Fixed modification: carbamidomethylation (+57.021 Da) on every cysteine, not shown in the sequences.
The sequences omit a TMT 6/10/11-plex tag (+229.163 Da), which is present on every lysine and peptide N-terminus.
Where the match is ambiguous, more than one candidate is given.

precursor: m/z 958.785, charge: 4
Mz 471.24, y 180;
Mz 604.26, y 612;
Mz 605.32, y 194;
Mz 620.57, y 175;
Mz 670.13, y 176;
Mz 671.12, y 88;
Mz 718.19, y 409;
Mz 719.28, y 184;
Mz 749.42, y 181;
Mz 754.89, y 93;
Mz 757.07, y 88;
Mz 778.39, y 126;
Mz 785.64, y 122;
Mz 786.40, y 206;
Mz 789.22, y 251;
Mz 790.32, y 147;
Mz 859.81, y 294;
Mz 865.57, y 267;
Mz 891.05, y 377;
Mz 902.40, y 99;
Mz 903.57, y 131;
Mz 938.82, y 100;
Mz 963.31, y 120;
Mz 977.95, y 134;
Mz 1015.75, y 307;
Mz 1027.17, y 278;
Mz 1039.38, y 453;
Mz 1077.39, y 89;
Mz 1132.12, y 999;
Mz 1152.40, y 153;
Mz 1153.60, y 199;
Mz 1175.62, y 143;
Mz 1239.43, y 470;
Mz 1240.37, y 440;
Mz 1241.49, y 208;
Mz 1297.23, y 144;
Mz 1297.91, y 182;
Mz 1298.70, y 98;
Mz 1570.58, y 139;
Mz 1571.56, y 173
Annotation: 604.26 y3 +PMK; 718.19 y4 +N; 789.22 y5 +A; 902.40 y6 +L; 1015.75 y7 +L; 865.57 y14(2+); 1132.12 y19(2+); 1175.62 y20(2+) +S; 1297.23 y22(2+) +PF; 471.24 b2 +LQ; 1039.38 b8; 1152.40 b9 +L; 1239.43 b10 +S; 1570.58 b13 +PFS; 891.05 b15(2+) +PI; 605.32 y3 13C; 719.28 y4 13C; 790.32 y5 13C; 1240.37 b10 13C
Putative peptide: LQPPSGTELSPFSPIQPPAAITQVMLLANPMK - highly likely, 90%
Mods: only the fixed ones | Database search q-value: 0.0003 | Taxon: Mus musculus

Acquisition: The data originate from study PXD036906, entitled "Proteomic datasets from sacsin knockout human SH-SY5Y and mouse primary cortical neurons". The sample derives from Mus musculus. Protease: trypsin. Acquired with CID fragmentation. Expect fragment mass errors of up to 0.5 m/z.